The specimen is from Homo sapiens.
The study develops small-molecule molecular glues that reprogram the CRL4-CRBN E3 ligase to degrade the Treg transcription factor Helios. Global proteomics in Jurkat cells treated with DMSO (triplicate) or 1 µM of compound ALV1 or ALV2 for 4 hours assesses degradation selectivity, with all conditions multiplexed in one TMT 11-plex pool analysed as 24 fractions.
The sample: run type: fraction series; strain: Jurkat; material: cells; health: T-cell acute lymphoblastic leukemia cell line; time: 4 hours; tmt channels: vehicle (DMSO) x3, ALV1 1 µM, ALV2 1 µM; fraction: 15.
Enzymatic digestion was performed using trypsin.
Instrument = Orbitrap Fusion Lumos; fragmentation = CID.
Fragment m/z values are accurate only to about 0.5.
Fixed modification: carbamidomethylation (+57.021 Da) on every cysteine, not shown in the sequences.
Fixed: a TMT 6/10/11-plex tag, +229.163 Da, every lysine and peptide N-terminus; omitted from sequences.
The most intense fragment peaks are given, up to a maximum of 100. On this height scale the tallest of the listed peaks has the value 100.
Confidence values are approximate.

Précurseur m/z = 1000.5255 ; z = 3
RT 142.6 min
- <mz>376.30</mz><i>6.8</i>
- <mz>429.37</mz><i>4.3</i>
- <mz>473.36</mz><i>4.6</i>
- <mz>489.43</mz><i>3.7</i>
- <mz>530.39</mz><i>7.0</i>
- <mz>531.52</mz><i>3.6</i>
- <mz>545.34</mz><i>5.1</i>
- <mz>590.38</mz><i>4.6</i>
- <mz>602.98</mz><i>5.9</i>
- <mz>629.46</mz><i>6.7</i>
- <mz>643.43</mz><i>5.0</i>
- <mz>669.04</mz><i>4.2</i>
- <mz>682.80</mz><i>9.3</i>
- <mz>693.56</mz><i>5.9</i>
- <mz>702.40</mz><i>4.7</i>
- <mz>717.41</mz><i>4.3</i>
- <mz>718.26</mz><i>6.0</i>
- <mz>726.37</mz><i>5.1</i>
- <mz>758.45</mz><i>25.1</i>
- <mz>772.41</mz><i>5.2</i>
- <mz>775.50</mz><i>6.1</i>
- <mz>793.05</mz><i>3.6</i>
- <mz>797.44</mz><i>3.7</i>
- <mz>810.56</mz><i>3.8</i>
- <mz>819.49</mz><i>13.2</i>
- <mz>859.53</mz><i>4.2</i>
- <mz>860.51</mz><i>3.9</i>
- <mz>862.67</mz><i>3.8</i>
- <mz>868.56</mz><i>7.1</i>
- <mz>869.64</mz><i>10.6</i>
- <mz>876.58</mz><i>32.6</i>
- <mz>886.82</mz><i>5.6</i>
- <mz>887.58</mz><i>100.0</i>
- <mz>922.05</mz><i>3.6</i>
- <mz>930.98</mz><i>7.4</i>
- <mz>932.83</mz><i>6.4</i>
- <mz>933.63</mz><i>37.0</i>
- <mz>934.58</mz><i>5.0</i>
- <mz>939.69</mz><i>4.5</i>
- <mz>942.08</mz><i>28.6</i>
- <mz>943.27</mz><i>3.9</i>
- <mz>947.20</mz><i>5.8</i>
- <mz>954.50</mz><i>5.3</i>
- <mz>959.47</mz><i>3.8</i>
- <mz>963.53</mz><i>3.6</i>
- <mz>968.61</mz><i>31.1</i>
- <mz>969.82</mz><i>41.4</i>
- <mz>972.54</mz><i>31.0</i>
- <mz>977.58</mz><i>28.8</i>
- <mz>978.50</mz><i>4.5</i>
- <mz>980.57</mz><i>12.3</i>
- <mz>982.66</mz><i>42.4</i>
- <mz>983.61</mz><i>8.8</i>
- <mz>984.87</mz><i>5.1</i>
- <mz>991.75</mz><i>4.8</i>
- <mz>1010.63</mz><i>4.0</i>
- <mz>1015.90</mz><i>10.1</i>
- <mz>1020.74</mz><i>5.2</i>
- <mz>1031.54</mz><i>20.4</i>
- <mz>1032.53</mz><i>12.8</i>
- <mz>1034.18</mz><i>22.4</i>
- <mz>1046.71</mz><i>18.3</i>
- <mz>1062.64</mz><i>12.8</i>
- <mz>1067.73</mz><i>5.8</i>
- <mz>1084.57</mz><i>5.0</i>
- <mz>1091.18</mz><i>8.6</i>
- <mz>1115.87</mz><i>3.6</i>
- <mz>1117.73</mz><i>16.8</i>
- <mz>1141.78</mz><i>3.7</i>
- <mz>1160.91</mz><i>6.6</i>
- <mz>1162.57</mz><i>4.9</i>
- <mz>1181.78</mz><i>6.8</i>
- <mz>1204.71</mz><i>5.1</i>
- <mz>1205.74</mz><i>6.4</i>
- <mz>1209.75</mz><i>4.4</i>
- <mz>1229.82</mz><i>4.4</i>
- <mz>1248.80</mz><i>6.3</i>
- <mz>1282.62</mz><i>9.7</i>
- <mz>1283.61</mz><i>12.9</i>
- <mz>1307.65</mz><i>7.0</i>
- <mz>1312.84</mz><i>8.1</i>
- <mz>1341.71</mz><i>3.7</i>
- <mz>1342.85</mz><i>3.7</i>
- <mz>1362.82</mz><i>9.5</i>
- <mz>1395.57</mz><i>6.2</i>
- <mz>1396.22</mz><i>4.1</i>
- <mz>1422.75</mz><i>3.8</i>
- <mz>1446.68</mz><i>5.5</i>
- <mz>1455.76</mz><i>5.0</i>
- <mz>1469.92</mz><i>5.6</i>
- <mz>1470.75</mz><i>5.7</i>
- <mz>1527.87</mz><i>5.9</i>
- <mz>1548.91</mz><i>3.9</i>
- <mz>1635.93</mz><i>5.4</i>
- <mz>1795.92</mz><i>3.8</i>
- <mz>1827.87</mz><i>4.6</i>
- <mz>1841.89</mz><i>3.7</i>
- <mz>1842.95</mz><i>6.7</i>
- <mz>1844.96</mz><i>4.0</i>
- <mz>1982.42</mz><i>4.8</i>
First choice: AQLSPAAAAGHCSWNMALGGGTATLK
ID confidence: near certain
Other possibilities: none
Modifications: only the fixed ones | Elemental formula: C124[13C]8H213N35[15N]2O38S2 | Calculated mass: 2998.5523 Da | Intensity explained: 43% | Bond coverage: 21 of 25 | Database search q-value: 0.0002 | Source protein: G patch domain-containing protein 1 (GPATCH1, Q9BRR8) | Position in protein: 474-499 | Taxon: Homo sapiens | Order not fixed by the main ion series: A1-Q2, P5-A6, G21-A23
Identified fragments:
mz,ion
982.66,a9
933.63,y8
876.58,y7
968.61,b17-H2O^2+
977.58,b17^2+
942.08,b16^2+
1034.18,b18^2+
1046.71,y9
1117.73,y10
819.49,y6 or b14^2+
1062.64,b19^2+
1362.82,y12
682.80,b12^2+
1091.18,b20^2+
1312.84,b25^2+
868.56,b7
376.30,y1
629.46,b4
1205.74,b23^2+
1248.80,y11
602.98,b11^2+
1067.73,b10
1635.93,y14
1204.71,b11
934.58,y8 M+1
590.38,y3
939.69,b8
1229.82,y23^2+
429.37,b2
859.53,y7-NH3
1010.63,b9
1548.91,y13
1795.92,y15
797.44,b6
489.43,y2